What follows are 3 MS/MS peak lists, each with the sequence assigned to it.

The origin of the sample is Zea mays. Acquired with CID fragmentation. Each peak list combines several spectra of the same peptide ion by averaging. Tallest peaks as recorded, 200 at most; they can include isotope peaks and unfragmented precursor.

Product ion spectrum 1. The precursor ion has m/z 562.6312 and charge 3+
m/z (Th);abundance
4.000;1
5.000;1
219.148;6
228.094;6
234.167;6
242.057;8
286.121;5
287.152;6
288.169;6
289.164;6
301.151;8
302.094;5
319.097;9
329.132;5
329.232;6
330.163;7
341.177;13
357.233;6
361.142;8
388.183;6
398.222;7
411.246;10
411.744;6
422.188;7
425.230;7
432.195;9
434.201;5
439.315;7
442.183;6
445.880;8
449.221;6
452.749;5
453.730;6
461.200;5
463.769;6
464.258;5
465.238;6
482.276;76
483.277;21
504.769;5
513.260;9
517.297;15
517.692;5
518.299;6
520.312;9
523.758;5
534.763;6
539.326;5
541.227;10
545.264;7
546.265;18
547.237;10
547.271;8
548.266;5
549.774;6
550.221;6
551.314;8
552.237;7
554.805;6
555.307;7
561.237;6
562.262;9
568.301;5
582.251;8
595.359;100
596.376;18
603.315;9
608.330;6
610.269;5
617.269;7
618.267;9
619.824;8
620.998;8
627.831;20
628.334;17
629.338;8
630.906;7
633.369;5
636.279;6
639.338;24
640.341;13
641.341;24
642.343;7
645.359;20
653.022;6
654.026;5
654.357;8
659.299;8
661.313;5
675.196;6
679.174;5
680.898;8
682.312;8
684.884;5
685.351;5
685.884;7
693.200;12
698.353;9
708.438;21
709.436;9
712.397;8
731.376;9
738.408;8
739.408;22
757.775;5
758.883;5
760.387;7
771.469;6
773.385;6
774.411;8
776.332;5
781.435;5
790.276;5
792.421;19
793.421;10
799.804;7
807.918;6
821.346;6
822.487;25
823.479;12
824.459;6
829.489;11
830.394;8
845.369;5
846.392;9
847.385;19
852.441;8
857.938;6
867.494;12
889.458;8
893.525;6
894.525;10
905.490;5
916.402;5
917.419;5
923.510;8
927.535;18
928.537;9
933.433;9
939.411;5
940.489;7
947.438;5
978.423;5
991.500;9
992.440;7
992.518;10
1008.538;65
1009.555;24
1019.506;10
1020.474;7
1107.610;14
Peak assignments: 319.10 = b(3)+, 411.25 = y(3)+, 432.20 = b(4)+, 465.24 = y(4)-NH3+, 482.28 = y(4)+, 483.28 = y(4)+ isotope, 504.77 = y(9)++, 595.36 = y(5)+, 627.83 = y(11)++, 628.33 = y(11)++ isotope, 708.44 = y(6)+, 709.44 = y(6)+ isotope, 807.92 = y(14)++, 822.49 = y(7)+, 823.48 = y(7)+ isotope, 846.39 = b(8)-H2O+, 893.53 = y(8)+, 978.42 = b(9)+, 991.50 = y(9)-NH3+, 992.52 = y(9)-NH3+ isotope, 1008.54 = y(9)+, 1009.56 = y(9)+ isotope, 1107.61 = y(10)+
Putative peptide: ASC(cam)LFVDANLLAVHR [0.99]
Intensity explained: 33%; Bond coverage: 11 of 14

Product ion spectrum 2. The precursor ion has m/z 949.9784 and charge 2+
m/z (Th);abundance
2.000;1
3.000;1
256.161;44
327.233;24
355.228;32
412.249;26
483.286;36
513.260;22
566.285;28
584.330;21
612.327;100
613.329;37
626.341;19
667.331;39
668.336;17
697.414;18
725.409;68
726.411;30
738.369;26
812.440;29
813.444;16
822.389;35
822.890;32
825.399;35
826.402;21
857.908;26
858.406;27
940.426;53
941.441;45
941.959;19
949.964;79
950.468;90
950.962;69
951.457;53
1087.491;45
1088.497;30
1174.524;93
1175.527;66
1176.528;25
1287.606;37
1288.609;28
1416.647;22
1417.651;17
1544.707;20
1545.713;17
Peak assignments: 256.16 = b(3)+, 327.23 = a(4)+, 355.23 = b(4)+, 412.25 = b(5)+, 483.29 = b(6)+, 566.29 = y(5)+, 584.33 = a(7)+, 612.33 = b(7)+, 613.33 = b(7)+ isotope, 667.33 = y(6)+, 668.34 = y(6)+ isotope, 697.41 = a(8)+, 725.41 = b(8)+, 726.41 = b(8)+ isotope, 738.37 = y(7)+, 812.44 = b(9)+, 813.44 = b(9)+ isotope, 822.39 = y(16)++, 822.89 = y(16)++ isotope, 825.40 = y(8)+, 826.40 = y(8)+ isotope, 857.91 = y(17)++, 858.41 = y(17)++ isotope, 940.43 = y(9)+, 941.44 = y(9)+ isotope, 949.96 = prec++, 950.47 = prec++ isotope, 950.96 = prec++ 2nd isotope, 951.46 = prec++ 3rd isotope, 1087.49 = y(10)+, 1088.50 = y(10)+ isotope, 1174.52 = y(11)+, 1175.53 = y(11)+ isotope, 1176.53 = y(11)+ 2nd isotope, 1287.61 = y(12)+, 1288.61 = y(12)+ isotope, 1416.65 = y(13)+, 1417.65 = y(13)+ isotope, 1544.71 = y(15)+, 1545.71 = y(15)+ isotope
Putative peptide: ALAVGAEISFDSATGNFTK [0.99]
Intensity explained: 96%; Bond coverage: 13 of 18

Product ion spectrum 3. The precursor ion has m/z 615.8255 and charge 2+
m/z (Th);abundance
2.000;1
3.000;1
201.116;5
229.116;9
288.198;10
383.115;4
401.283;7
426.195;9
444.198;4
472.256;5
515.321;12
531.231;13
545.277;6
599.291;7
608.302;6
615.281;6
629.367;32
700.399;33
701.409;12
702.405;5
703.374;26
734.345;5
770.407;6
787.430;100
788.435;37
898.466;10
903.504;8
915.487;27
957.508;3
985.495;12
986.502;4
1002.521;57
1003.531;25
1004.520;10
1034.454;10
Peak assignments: 201.12 = a(2)+, 229.12 = b(2)+, 288.20 = y(2)+, 401.28 = y(3)+, 426.20 = b(4)-H2O+, 444.20 = b(4)+, 515.32 = y(4)+, 531.23 = b(5)+, 629.37 = y(5)+, 700.40 = y(6)+, 701.41 = y(6)+ isotope, 702.41 = y(6)+ 2nd isotope, 770.41 = y(7)-NH3+, 787.43 = y(7)+, 788.44 = y(7)+ isotope, 898.47 = y(8)-NH3+, 915.49 = y(8)+, 985.50 = y(9)-NH3+, 986.50 = y(9)-NH3+ isotope, 1002.52 = y(9)+, 1003.53 = y(9)+ isotope, 1004.52 = y(9)+ 2nd isotope
Putative peptide: DISQSANNLIR [0.99]
Intensity explained: 84%; Bond coverage: 8 of 10